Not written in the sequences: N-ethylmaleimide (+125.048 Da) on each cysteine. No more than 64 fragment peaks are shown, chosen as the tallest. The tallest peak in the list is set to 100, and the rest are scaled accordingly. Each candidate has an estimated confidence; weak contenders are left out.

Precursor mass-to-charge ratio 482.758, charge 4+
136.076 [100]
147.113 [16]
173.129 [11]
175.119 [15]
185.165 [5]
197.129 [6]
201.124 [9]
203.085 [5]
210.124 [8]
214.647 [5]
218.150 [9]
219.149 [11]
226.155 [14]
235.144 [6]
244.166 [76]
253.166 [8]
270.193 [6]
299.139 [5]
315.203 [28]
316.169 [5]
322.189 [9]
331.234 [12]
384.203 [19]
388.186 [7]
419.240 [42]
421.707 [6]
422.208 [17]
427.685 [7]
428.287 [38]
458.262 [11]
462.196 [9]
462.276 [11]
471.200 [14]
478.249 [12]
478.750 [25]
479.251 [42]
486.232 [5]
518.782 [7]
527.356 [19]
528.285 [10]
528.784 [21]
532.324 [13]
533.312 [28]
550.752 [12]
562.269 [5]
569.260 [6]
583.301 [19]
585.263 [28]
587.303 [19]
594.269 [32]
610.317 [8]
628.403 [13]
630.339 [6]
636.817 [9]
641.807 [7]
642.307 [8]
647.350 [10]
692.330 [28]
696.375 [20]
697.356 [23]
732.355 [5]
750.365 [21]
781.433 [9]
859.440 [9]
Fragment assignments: y1 +K 147.113, y2 +P 244.166, y3 +A 315.203, y4 +L 428.287, y4++ 214.647, y5 +V 527.356, y6 +T 628.403, b3 +FVH 384.203, b5 +FV 630.339, b8++ +GHM[Oxidation] 486.232, b9++ +E 550.752, b10++ +S 594.269, y2-H2O 226.155, b10-H2O++ 585.263, b11-H2O++ 641.807, b12-H2O++ 692.330, a2 219.149, b11-H2O++ iso1 642.307
Rank 1: FVHFVGHM[Oxidation]ESITVLAPK (99%)
PTMs: oxidation on M8 | Elemental formula: C90H138N22O23S | Intensity explained: 35% | Bonds covered: 11 of 16 | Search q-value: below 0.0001 | Residues whose order the peaks leave open: F1-H3, F4-V5, G6-M8
Probable second peptide in the scan: KSEIEYYAMLAK, charge 3, m/z 482.58; its peaks: y2 218.150, y3 331.234, b4 458.262, y4 462.276, y5 533.312, b5 587.303, y6 696.375, b6 750.365, y7 859.440

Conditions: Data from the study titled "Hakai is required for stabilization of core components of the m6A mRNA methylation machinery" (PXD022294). Species sampled: Drosophila melanogaster. Conditions of this sample: strain: S2R+; material: cells; genotype: control knockdown (lacZ dsRNA). The protein sample was treated with trypsin for digestion. MS2 spectra: HCD, acquired on Q Exactive Plus.